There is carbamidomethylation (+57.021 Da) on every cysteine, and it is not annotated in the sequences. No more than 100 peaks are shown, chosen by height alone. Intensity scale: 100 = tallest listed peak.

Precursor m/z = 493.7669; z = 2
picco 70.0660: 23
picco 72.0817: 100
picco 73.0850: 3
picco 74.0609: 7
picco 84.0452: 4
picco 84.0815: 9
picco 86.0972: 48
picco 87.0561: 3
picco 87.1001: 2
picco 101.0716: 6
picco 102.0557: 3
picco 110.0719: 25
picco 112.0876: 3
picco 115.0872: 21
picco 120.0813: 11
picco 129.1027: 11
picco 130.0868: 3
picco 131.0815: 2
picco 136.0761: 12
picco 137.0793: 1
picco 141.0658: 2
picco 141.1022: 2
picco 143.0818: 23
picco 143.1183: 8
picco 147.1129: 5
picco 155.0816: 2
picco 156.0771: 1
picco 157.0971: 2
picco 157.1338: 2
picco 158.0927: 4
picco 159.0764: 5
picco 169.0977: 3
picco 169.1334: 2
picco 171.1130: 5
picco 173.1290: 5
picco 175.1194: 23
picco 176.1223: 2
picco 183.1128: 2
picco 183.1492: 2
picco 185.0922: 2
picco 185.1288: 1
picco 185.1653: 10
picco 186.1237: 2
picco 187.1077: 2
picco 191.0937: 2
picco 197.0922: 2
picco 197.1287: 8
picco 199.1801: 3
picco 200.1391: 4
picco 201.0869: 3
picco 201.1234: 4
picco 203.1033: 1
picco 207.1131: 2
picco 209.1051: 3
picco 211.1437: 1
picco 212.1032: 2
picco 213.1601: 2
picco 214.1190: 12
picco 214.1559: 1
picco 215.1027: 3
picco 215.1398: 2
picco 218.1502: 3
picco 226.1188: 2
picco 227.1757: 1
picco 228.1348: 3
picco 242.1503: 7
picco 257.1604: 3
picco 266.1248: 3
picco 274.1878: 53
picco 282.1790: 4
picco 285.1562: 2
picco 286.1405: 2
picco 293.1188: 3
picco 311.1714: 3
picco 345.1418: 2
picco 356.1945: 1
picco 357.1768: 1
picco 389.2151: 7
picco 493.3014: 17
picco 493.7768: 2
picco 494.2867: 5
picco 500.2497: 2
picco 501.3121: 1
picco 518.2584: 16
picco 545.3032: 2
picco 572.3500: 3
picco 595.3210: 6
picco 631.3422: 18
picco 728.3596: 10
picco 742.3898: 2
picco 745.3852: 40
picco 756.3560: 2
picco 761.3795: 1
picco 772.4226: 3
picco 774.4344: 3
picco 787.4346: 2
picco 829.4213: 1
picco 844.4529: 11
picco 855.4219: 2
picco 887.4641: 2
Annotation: 175.1194 (y1 +R), 274.1878 (y2 +V), 389.2151 (y3 +D), 518.2584 (y4 +E), 631.3422 (y5 +I), 745.3852 (y6 +N), 844.4529 (y7 +V), 143.0818 (b2 +AA), 242.1503 (b3 +V), 356.1945 (b4 +N), 158.0927 (y1-17), 257.1604 (y2-17), 500.2497 (y4-18), 728.3596 (y6-17), 115.0872 (a2), 214.1559 (a3), 143.1183 (internal AV-28), 171.1130 (internal AV), 186.1237 (internal VN-28), 187.1077 (internal DV-28), 200.1391 (internal NI-28), 214.1190 (internal VN), 215.1027 (internal DV), 228.1348 (internal NI), 285.1562 (internal AVN), 357.1768 (internal NIE), 72.0817 (immonium V), 84.0452 (immonium E-18), 86.0972 (immonium L/I), 87.0561 (immonium N), 102.0557 (immonium E), 112.0876 (immonium R-17), 73.0850 (immonium V isotope), 87.1001 (immonium L/I isotope), 176.1223 (y1 isotope)
Sequence: AAVNIEDVR (99%)
Modified residues: none | Chemical formula: C41H71N13O15 | Error: -0.0 ppm | Protein match: Prephenate dehydrogenase (SRIMR7_32390, A0ABY3Z977) | Species: Streptomyces rimosus | Measured neutral mass: 985.519 Da

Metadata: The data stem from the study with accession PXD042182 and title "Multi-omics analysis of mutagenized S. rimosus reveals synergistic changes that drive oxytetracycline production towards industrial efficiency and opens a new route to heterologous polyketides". Derived from Streptomyces rimosus subsp. rimosus. Conditions of this sample: material: cells. Digestion protease: trypsin. The instrument in this experiment was Q Exactive HF. Charge deconvolution was applied to those fragments whose charge was readable.